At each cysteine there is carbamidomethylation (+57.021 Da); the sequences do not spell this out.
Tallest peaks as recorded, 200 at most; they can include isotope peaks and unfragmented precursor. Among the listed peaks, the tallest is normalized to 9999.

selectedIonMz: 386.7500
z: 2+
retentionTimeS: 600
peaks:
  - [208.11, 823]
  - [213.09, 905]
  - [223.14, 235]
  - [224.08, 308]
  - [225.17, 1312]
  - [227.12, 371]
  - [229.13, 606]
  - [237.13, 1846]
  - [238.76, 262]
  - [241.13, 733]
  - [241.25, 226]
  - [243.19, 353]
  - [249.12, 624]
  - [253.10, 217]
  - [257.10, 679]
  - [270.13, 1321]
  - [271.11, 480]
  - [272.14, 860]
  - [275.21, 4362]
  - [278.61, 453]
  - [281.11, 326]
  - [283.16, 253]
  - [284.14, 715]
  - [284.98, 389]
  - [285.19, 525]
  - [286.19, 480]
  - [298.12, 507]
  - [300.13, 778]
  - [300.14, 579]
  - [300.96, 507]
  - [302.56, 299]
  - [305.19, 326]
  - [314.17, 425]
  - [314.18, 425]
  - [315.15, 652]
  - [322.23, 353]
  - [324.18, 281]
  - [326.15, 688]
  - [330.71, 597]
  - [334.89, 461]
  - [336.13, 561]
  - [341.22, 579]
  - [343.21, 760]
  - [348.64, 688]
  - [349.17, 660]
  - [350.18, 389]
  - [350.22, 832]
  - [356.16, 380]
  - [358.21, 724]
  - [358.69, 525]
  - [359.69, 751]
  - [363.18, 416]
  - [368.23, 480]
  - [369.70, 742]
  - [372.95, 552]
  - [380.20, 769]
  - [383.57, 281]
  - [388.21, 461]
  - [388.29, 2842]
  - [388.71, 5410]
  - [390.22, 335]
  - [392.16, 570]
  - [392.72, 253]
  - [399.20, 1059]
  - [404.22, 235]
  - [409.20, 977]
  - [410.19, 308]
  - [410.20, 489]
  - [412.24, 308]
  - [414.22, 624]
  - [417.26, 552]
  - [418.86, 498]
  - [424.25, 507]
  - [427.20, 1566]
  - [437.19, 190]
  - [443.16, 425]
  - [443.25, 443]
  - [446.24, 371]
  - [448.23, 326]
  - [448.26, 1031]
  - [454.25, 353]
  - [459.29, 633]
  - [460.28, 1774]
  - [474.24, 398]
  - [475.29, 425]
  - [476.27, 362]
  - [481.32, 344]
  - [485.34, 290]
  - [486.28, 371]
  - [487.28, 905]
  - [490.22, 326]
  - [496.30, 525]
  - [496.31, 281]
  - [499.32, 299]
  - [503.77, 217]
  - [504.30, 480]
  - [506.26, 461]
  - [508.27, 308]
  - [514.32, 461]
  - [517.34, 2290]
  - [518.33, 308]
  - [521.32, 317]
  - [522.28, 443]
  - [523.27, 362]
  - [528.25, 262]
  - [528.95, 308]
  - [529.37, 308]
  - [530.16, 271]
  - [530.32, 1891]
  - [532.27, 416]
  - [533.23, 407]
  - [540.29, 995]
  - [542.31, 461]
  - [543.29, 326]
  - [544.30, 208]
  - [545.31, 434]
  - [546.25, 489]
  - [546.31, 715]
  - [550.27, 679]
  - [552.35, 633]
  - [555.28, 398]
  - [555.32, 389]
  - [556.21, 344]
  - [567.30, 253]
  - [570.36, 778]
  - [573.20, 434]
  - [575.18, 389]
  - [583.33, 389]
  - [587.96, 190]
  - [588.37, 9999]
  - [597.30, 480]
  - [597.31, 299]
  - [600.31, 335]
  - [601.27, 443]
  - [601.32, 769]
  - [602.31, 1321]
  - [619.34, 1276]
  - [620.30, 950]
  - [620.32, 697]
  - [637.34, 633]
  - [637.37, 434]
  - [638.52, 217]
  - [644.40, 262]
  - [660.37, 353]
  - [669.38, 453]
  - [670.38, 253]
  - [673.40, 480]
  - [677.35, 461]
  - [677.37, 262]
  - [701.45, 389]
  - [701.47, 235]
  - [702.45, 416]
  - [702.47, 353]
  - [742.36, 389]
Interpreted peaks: y2 (275.21), y4 (517.34), y5 (588.37), y6 (701.45), y4-H2O (499.32), y5-H2O (570.36), LAE internal (314.17)
Peptide candidates:
- ALAELKK, probability 45%
- AIAEIKK, probability 45%

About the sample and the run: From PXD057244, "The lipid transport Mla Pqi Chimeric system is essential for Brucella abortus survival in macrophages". Derived from Brucella abortus. Sample details: material: cell lysate; extract: Strep-tag affinity pull-down of MpcA (MagStrep XT beads). The sample was digested using trypsin. Instrument | timsTOF Pro.